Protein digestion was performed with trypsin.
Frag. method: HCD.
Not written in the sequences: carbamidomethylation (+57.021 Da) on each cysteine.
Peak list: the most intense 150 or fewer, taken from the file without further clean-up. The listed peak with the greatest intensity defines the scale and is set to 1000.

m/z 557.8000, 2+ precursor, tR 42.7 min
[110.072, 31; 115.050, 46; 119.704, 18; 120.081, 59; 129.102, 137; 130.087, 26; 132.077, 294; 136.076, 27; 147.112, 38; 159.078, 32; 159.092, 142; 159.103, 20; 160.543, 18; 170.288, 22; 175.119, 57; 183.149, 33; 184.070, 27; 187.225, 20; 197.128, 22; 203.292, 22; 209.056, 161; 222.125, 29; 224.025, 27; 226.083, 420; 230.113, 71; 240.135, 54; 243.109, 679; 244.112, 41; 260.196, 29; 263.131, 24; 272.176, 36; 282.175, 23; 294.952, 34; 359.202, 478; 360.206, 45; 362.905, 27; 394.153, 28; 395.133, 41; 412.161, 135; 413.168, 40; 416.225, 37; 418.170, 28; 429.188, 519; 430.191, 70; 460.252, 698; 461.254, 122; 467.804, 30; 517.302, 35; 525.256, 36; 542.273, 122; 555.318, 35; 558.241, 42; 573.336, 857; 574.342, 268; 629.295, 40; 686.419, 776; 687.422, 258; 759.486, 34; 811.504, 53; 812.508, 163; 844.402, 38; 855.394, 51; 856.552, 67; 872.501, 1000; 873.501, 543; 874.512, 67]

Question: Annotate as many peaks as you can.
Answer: 175.119 -> y1 +R, 359.202 -> y3 +PS, 460.252 -> y4 +T, 573.336 -> y5 +L, 686.419 -> y6 +L, 872.501 -> y7 +W, 243.109 -> b2 +NQ, 429.188 -> b3 +W, 542.273 -> b4 +L, 226.083 -> b2-NH3, 412.161 -> b3-NH3, 159.092 -> Imm-W, 244.112 -> b2 isotope, 360.206 -> y3 isotope, 413.168 -> b3-NH3 isotope, 430.191 -> b3 isotope, 461.254 -> y4 isotope, 574.342 -> y5 isotope, 687.422 -> y6 isotope, 873.501 -> y7 isotope

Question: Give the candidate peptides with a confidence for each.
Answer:
  NQWLLTPSR	0.90

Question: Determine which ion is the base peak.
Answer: That's y7 at m/z 872.501, in other words the last 7 residues (WLLTPSR), charge 1+.

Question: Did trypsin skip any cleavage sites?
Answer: There are none.